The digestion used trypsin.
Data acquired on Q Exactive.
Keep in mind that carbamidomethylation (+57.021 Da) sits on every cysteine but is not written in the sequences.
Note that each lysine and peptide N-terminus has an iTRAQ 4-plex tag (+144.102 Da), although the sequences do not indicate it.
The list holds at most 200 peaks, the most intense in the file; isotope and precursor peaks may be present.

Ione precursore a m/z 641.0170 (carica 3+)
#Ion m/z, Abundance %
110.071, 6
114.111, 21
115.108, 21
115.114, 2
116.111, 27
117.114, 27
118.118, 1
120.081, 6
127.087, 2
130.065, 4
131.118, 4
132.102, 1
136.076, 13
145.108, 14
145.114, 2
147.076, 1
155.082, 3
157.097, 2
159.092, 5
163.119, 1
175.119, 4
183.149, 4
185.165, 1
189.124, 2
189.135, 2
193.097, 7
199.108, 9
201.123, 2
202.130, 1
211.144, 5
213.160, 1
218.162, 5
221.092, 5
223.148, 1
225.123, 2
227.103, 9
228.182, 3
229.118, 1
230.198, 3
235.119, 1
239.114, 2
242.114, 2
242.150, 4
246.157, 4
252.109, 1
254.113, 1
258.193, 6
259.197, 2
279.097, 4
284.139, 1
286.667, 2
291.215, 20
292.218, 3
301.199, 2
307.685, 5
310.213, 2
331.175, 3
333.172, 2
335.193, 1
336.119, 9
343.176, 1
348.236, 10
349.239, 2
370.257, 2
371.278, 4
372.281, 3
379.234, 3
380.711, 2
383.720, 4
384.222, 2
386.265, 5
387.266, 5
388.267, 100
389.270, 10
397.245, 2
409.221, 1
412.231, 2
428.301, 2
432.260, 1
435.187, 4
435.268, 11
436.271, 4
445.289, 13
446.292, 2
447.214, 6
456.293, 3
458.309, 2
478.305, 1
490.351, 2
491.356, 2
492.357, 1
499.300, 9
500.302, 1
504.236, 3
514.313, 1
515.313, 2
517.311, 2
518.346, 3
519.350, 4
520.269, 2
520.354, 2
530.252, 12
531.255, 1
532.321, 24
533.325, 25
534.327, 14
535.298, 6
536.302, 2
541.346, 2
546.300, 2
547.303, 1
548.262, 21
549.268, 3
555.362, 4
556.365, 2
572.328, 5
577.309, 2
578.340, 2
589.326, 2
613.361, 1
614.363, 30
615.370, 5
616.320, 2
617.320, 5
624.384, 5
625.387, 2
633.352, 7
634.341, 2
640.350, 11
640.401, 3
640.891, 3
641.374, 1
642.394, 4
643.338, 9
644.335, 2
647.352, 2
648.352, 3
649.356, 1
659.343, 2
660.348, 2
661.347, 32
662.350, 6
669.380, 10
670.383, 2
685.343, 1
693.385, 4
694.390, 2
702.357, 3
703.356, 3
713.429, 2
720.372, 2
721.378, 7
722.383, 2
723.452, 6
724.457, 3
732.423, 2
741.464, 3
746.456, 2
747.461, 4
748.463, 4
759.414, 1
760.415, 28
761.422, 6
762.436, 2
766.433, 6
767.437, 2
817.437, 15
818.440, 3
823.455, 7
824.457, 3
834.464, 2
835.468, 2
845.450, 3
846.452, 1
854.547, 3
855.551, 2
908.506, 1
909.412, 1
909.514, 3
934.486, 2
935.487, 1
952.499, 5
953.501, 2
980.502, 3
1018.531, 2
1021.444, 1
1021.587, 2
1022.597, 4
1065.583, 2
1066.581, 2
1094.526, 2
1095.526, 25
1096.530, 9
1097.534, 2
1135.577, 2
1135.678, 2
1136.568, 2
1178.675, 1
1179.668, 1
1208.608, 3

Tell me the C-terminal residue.
K, that is, lysine.

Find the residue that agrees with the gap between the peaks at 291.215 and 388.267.
The distance between the peaks is 97.052, which fits the residue mass of proline (P), 97.053.

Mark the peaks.
291.22,y1+ +K
388.27,y2+ +P
517.31,y3+ +E
614.36,y4+ +P
307.69,y4++
713.43,y5+ +V
202.13,b1+ +G
333.17,b2+ +M
447.21,b3+ +N
548.26,b4+ +T
661.35,b5+ +L
760.42,b6+ +V
817.44,b7+ +G
980.50,b8+ +Y
1095.53,b9+ +D
1208.61,b10+ +L
370.26,y2-H2O+
499.30,y3-H2O+
530.25,b4-H2O+
643.34,b5-H2O+
520.27,a4+
633.35,a5+
732.42,a6+
952.50,a8+
157.10,internal VG
185.17,internal LV-CO
193.10,internal GY-CO
199.11,internal PE-CO
201.12,internal DL-CO
213.16,internal LV
221.09,internal GY
227.10,internal PE
229.12,internal DL
279.10,internal YD
310.21,internal LVP
336.12,internal GYD
435.19,internal VGYD
136.08,imm. Y
145.11,tag ion
114.11,tag reporter
115.11,tag reporter
115.11,tag reporter
116.11,tag reporter
117.11,tag reporter
118.12,tag reporter 13C
292.22,y1+ 13C
389.27,y2+ 13C
500.30,y3-H2O+ 13C
531.26,b4-H2O+ 13C
549.27,b4+ 13C
615.37,y4+ 13C
662.35,b5+ 13C
761.42,b6+ 13C
818.44,b7+ 13C
953.50,a8+ 13C
1096.53,b9+ 13C
1097.53,b9+ 13C2

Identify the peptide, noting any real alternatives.
GMNTLVGYDLVPEPK
Probability: 0.99